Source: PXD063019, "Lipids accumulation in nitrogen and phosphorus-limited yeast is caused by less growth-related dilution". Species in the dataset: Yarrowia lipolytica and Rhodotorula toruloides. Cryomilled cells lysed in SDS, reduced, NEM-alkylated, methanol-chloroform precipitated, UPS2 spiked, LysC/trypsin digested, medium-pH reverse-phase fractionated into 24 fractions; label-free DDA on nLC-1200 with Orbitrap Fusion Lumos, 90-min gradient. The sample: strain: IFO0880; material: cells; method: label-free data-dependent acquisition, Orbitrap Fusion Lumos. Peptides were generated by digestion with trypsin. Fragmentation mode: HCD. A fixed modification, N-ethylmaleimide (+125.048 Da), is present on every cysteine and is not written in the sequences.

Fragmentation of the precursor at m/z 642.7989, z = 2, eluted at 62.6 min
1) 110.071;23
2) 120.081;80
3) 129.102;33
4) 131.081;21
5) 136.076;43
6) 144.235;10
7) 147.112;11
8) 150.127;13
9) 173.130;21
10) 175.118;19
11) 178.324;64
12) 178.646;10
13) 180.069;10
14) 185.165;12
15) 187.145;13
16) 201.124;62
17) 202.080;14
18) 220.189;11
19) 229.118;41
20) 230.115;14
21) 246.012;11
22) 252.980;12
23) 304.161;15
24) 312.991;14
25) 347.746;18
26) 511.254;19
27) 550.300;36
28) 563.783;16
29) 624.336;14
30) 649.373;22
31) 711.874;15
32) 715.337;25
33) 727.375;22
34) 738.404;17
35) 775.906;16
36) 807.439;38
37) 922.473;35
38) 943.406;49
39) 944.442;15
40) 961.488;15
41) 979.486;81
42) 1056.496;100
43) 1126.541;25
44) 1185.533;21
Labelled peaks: 147.112 y1+ +K, 715.337 y6+, 943.406 y7+ +C, 1056.496 y8+ +I, 1185.533 y9+ +E, 229.118 b2+ +VE, 129.102 y1-H2O+, 201.124 a2+, 120.081 immonium F, 136.076 immonium Y
Match: VEICNFSGYK - 0.99
Precursor mass error: -1.8 ppm
Neutral mass: 1283.583 Da
Order not fixed by the main ion series: N5-Y9
Probably co-isolated: SAFGDGTVFVER/2 at m/z 642.81, with 175.118 y1+, 304.161 y2+, 550.300 y4+, 649.373 y5+, 807.439 y7+, 979.486 y9+